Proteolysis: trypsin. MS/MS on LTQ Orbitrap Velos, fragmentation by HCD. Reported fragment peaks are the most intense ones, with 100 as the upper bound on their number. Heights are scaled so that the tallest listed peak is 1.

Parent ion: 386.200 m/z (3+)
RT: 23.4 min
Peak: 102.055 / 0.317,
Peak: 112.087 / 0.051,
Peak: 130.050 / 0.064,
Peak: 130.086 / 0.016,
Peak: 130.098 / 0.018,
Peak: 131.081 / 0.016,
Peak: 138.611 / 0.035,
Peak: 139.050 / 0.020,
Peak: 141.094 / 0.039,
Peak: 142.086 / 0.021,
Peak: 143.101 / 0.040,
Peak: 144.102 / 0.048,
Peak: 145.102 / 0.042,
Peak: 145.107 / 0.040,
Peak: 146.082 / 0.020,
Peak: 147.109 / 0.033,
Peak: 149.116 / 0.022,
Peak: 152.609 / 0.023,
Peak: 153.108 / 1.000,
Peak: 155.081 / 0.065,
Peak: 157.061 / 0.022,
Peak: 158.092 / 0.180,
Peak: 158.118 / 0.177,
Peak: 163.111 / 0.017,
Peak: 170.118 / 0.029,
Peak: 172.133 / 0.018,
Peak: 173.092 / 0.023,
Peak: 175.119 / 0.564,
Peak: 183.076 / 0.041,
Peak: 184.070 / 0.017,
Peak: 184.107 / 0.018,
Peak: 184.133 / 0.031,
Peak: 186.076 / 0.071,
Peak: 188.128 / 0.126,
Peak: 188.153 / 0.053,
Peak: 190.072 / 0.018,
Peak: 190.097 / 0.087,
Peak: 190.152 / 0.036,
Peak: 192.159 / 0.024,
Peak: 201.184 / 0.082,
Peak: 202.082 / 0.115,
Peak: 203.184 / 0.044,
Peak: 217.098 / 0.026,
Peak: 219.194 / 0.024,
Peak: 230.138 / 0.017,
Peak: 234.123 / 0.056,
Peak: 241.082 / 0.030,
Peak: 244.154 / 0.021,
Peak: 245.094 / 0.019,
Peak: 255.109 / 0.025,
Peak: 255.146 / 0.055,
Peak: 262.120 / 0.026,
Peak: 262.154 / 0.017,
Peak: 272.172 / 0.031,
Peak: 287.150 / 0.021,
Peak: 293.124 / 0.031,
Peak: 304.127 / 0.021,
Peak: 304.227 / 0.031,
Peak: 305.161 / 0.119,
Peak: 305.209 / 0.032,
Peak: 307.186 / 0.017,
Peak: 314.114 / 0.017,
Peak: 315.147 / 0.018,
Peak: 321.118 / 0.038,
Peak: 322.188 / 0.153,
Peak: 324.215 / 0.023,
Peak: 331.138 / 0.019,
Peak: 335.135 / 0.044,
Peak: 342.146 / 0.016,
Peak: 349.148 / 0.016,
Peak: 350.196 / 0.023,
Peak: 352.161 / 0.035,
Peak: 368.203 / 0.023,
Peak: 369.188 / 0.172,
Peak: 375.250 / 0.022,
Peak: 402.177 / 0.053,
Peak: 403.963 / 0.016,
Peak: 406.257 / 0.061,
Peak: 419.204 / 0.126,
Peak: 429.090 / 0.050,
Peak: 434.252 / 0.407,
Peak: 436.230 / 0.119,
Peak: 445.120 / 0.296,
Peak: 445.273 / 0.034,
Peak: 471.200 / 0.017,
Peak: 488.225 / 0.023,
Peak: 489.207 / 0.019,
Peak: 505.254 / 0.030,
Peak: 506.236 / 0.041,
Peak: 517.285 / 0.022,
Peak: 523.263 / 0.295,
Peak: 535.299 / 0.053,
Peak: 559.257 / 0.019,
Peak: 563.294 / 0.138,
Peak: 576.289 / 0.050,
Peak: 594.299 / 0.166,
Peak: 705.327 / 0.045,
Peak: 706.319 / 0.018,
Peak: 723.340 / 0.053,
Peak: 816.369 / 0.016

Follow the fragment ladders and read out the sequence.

Neutral precursor mass: 1155.578 Da, from m/z 386.200 at charge 3+.

y ions in order from the C-terminus, measured from water plus a proton (19.018):
y1 175.119: +156.101 = R
y2 322.188: +147.069 = F
y3 436.230: +114.042 = N
y4 523.263: +87.033 = S
y5 594.299: +71.036 = A
y6 723.340: +129.041 = E
Remainder from the last y ion to MH+: 433.25 = E with the terminal +304.21

Starting from a proton (1.007), the b series reads from the N-terminus:
b1 434.252: +433.245 = E with the terminal +304.21
b2 563.294: +129.042 = E

The match is the peptide [+304.2054]-EEASNFR. Its calculated mass is 1155.583 Da.

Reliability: 0.99
Peak labels:
y1+: 175.119
b1+: 434.252
imm. E: 102.055
y4+: 523.263
y1-NH3+: 158.092
y5+: 594.299
y2+: 322.188
b2+: 563.294
y3-NH3+: 419.204
y3+: 436.230
y2-NH3+: 305.161
a1+: 406.257
a2+: 535.299
y6+: 723.340
imm. R-NH3: 112.087
y5-H2O+: 576.289
y6-H2O+: 705.327
y4-NH3+: 506.236
cleaved tag: 305.209
y4-H2O+: 505.254
internal-SNF-H2O: 331.138
y6-NH3+: 706.319
internal-SNF: 349.148